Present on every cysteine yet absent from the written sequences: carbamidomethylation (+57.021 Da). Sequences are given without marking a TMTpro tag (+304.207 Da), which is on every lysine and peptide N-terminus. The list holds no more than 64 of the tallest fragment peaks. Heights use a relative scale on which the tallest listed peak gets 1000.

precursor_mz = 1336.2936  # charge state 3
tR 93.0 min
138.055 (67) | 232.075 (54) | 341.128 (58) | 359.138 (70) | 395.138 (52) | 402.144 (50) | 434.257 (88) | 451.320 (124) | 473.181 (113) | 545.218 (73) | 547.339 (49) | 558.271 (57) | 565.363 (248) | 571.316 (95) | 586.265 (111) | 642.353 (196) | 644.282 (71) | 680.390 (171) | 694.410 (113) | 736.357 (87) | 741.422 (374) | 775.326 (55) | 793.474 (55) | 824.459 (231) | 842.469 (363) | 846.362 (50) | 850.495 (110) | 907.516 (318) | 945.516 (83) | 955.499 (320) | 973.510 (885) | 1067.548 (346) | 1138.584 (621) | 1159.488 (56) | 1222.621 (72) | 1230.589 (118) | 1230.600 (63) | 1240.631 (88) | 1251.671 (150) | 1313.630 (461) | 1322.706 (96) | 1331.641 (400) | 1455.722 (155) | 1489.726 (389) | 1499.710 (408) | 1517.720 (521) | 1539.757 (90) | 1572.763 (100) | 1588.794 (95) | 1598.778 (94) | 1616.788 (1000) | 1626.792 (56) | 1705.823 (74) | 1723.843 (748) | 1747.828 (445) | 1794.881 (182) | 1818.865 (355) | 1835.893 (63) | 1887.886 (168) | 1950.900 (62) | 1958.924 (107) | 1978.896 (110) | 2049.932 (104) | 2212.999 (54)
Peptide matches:
* EHAVTMPCTWVMACAYAPSGCAIACGGLDNK	very strong
Modifications: only the fixed ones
Calculated mass: 4005.8623 Da
Error: -0.8 ppm
Bond coverage: 28 of 30
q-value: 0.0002
Observed mass: 4005.859 Da
Order not fixed by the main ion series: P7-C8, G20-C21
Ions assigned:
232.08  internal AC
341.13  internal PCT-H2O
359.14  internal PCT
395.14  internal CAY
402.14  internal PSGC
434.26  b1
451.32  y1
473.18  internal PSGCA
545.22  internal PCTW
565.36  y2
571.32  b2
586.27  internal PSGCAI
642.35  b3
644.28  internal PCTWV
680.39  y3
741.42  b4
775.33  internal PCTWVM
793.47  y4
824.46  b5-H2O
842.47  b5
850.50  y5
907.52  y6
945.52  a6
955.50  b6-H2O
973.51  b6
1067.55  y7
1138.58  y8
1230.59  b8
1251.67  y9
1313.63  b9-H2O
1322.71  y10
1331.64  b9
1489.73  a10
1499.71  b10-H2O
1517.72  b10
1539.76  y12
1588.79  a11
1598.78  b11-H2O
1616.79  b11
1626.79  y13
1705.82  y14-H2O
1723.84  y14
1747.83  b12
1794.88  y15
1818.87  b13
1950.90  a14
1978.90  b14
2049.93  b15
2213.00  b16

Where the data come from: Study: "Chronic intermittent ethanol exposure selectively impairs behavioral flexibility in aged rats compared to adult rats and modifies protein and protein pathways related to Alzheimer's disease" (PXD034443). Sample source (organism): Rattus norvegicus. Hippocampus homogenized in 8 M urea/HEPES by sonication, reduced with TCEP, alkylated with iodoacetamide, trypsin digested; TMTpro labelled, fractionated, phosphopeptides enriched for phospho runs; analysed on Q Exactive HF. enzyme=trypsin. Instrument | Q Exactive HF.